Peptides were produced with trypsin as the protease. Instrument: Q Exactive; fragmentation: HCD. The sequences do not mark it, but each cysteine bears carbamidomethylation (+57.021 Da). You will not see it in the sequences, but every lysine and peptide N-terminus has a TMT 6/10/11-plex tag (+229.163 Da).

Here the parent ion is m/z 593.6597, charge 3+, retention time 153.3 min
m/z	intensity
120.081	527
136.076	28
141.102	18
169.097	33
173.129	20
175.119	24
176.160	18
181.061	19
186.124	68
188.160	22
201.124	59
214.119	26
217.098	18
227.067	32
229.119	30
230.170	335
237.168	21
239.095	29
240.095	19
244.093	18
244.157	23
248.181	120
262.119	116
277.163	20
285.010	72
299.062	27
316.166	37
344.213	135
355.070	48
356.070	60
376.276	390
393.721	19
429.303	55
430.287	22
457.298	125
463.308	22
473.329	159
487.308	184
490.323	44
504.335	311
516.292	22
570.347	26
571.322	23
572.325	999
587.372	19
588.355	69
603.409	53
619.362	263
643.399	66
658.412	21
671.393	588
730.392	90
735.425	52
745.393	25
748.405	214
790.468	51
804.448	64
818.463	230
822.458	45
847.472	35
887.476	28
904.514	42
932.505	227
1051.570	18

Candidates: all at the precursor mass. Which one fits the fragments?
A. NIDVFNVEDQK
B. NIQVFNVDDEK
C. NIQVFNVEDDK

A, sequence NIDVFNVEDQK. Count the b and y ions that match: 11 for A, 3 for B and 3 for C.

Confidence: near certain
Annotation: imm F at 120.081 | NV-CO internal at 186.124 | ID-CO internal at 201.124 | NV internal at 214.119 | ID internal at 229.119 | cleaved tag at 230.170 | DQ internal at 244.093 | y2-NH3^2+ at 244.157 | FN internal at 262.119 | b1 at 344.213 | y1 at 376.276 | a2 at 429.303 | b2 at 457.298 | y2-NH3 at 487.308 | y2 at 504.335 | b3 at 572.325 | y3 at 619.362 | a4 at 643.399 | b4 at 671.393 | y4-H2O at 730.392 | y4 at 748.405 | a5 at 790.468 | b5 at 818.463 | y5 at 847.472 | a6 at 904.514 | b6 at 932.505